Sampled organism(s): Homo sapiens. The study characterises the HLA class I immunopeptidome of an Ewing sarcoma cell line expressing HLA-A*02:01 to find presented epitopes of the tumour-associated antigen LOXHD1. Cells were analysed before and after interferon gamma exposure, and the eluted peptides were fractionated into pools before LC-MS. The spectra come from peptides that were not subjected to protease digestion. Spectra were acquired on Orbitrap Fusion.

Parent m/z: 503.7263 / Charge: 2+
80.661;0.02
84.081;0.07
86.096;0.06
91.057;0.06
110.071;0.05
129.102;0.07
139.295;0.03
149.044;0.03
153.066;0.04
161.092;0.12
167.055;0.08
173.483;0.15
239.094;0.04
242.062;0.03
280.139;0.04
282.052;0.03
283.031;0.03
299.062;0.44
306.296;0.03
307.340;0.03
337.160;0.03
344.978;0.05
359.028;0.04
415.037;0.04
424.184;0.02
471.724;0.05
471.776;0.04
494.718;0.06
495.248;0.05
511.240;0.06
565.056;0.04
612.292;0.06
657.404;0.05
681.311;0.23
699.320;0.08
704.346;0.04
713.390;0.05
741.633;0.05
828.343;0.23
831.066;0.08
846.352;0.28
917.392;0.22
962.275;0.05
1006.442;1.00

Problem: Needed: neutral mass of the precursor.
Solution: 1005.438 Da, the result of (m/z minus 1.00728) times 2.

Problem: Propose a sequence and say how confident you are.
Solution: AAHGFGASM(+15.99)AA 99%

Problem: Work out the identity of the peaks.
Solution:
  110.071 immonium H
  161.092 y2
  280.139 b3
  337.160 b4
  471.724 precursor-CH4SO²⁺
  494.718 precursor-H2O²⁺
  612.292 b7
  681.311 b8-H2O
  699.320 b8
  828.343 b9-H2O
  846.352 b9
  917.392 b10
  1006.442 precursor

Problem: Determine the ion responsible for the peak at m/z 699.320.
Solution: For m/z 699.320, the assignment is b8: the first 8 residues (AAHGFGAS), charge 1+.

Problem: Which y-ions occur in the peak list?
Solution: y2.

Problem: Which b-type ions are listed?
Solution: b3, b4, b7, b8, b9 and b10.